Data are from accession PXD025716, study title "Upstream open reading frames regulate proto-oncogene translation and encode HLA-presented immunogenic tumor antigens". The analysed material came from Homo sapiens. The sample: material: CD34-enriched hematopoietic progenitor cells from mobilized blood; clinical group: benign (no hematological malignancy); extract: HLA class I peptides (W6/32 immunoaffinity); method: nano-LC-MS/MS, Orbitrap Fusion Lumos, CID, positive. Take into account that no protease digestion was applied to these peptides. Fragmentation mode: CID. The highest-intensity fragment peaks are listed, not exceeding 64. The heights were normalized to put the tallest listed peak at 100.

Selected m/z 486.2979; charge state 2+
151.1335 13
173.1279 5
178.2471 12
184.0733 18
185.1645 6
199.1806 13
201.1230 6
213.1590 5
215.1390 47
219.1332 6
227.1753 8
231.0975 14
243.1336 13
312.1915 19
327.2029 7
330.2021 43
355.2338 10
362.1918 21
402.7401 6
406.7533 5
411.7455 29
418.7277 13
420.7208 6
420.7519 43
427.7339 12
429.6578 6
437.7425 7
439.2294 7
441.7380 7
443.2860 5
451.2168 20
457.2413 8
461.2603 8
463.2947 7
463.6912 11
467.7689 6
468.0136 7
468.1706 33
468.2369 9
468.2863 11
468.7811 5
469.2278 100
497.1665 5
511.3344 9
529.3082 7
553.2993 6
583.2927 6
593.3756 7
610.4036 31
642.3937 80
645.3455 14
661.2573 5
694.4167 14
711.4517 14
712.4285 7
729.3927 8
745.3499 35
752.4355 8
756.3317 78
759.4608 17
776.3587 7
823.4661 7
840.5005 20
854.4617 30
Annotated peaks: 362.19 = y3 +TEL; 461.26 = y4 +V; 511.33 = b4; 610.40 = b5 +V; 711.45 = b6 +T; 840.50 = b7 +E; 420.75 = b7²⁺; 243.13 = y2-H2O; 593.38 = b5-NH3; 823.47 = b7-NH3; 411.75 = b7-H2O²⁺
Best candidate: QRLLVTEL
Match confidence: 70%
Could also be: anything else (30%)
Likely co-fragmented peptide: VLNPETTVV, charge 2, m/z 486.27; its peaks: 213.16 = b2; 327.20 = b3; 553.30 = b5; 645.35 = y6; 854.46 = b8